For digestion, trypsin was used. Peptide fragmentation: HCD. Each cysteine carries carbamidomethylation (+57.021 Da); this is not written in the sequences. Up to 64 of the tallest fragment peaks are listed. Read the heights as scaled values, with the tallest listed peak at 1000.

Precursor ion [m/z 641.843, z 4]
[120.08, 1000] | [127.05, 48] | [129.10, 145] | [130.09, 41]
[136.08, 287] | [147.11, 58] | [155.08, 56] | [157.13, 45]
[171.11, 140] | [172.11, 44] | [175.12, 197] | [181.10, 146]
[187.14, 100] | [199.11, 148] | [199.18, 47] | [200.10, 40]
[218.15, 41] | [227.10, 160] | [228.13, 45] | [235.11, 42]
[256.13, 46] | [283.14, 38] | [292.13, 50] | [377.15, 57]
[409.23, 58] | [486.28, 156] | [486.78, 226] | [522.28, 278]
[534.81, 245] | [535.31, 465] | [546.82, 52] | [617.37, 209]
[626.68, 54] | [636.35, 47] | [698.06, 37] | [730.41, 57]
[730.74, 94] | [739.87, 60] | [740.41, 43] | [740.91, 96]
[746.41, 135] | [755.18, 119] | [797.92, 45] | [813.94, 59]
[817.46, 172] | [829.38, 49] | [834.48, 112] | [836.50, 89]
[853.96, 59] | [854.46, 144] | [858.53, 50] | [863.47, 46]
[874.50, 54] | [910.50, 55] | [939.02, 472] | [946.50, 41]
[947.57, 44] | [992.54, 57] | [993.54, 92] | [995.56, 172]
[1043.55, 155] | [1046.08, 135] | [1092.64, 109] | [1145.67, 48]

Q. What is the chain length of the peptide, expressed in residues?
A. It has 25 residues.

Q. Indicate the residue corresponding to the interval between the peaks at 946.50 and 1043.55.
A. Peak-to-peak difference 97.05; matches proline (P), residue mass 97.05.

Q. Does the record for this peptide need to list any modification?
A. No, none.

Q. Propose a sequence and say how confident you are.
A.
- GDFGPTLGLLRPAPEPEAEGSAVKR: 0.99

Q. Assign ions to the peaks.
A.
175.12 → y1
617.37 → y6
746.41 → y7
817.46 → y8
409.23 → y8²⁺
946.50 → y9
1043.55 → y10
522.28 → y10²⁺
853.96 → y16²⁺
910.50 → y17²⁺
939.02 → y18²⁺
995.56 → y19²⁺
1046.08 → y20²⁺
377.15 → b4
292.13 → a3
155.08 → int(GP)
171.11 → int(LG)
181.10 → int(PT-H2O)
199.11 → int(PT)
227.10 → int(PE)
256.13 → int(GPT)
120.08 → Imm-F